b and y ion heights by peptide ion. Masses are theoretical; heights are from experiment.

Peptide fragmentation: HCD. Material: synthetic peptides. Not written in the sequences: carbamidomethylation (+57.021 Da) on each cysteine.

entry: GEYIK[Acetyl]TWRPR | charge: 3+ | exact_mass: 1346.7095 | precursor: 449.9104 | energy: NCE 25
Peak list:
m/z 187.0713 (11) b2+
m/z 272.1717 (1) y2+
m/z 350.1347 (3) b3+
m/z 358.2036 (4) y5++
m/z 443.2563 (27) y6++
m/z 499.7983 (33) y7++
m/z 581.3300 (100) y8++

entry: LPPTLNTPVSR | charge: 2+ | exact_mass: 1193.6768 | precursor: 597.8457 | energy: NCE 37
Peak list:
m/z 175.1190 (5) y1+
m/z 211.1441 (12) b2+
m/z 262.1510 (1) y2+
m/z 409.2445 (2) b4+
m/z 458.2722 (10) y4+
m/z 492.7773 (22) y9++
m/z 541.3036 (83) y10++
m/z 559.3198 (7) y5+
m/z 673.3628 (16) y6+
m/z 786.4468 (14) y7+
m/z 887.4945 (17) y8+
m/z 984.5472 (100) y9+
m/z 1081.6000 (3) y10+

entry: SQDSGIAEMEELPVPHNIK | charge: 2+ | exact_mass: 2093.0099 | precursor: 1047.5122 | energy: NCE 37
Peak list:
m/z 147.1128 (5) y1+
m/z 216.0979 (18) b2+
m/z 260.1969 (2) y2+
m/z 331.1248 (13) b3+
m/z 374.2398 (23) y3+
m/z 418.1569 (2) b4+
m/z 475.1783 (7) b5+
m/z 511.2987 (12) y4+
m/z 588.2624 (2) b6+
m/z 608.3515 (100) y5+
m/z 659.2995 (1) b7+
m/z 707.4199 (2) y6+
m/z 804.4727 (24) y7+
m/z 917.5567 (6) y8+
m/z 1046.5994 (3) y9+
m/z 1175.6418 (4) y10+
m/z 1306.6824 (4) y11+
m/z 1435.7250 (3) y12+
m/z 1506.7621 (7) y13+

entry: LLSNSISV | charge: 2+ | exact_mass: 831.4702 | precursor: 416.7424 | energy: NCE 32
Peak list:
m/z 118.0863 (100) y1+
m/z 205.1183 (100) y2+
m/z 428.2504 (20) b4+
m/z 515.2824 (8) b5+
m/z 628.3665 (17) b6+
m/z 715.3985 (16) b7+
m/z 719.3934 (32) y7+

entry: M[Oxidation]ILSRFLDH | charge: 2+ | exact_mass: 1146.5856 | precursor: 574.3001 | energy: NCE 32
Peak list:
m/z 156.0768 (100) y1+
m/z 261.1267 (15) b2+
m/z 271.1037 (36) y2+
m/z 374.2108 (7) b3+
m/z 444.2403 (16) y7++
m/z 500.7823 (7) y8++
m/z 531.2562 (6) y4+
m/z 617.3439 (6) b5+
m/z 774.3893 (43) y6+
m/z 877.4964 (20) b7+
m/z 887.4734 (98) y7+
m/z 992.5234 (48) b8+
m/z 1000.5574 (8) y8+

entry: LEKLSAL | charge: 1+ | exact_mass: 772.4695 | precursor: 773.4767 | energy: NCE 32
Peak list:
m/z 203.1390 (5) y2+
m/z 243.1339 (21) b2+
m/z 371.2289 (38) b3+
m/z 484.3130 (100) b4+
m/z 531.3501 (46) y5+
m/z 571.3450 (38) b5+
m/z 642.3821 (40) b6+
m/z 660.3926 (12) y6+

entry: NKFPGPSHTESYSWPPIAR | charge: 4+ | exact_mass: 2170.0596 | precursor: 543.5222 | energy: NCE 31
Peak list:
m/z 175.1190 (9) y1+
m/z 228.6501 (12) y4++
m/z 243.1452 (17) b2+
m/z 246.1561 (3) y2+
m/z 277.1765 (74) y5++
m/z 359.2401 (5) y3+
m/z 390.2136 (25) b3+
m/z 456.2929 (100) y4+
m/z 548.2645 (1) b10++
m/z 553.3456 (96) y5+
m/z 591.7805 (5) b11++
m/z 673.3122 (7) b12++
m/z 716.8282 (18) b13++
m/z 739.4250 (3) y6+
m/z 809.8679 (5) b14++

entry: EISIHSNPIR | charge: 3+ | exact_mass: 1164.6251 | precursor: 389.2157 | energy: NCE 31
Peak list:
m/z 175.1190 (18) y1+
m/z 193.1315 (15) y3++
m/z 288.2030 (9) y2+
m/z 362.1985 (100) y6++
m/z 385.2558 (33) y3+
m/z 418.7405 (6) y7++
m/z 462.2565 (32) y8++
m/z 499.2987 (14) y4+
m/z 586.3307 (67) y5+
m/z 723.3896 (38) y6+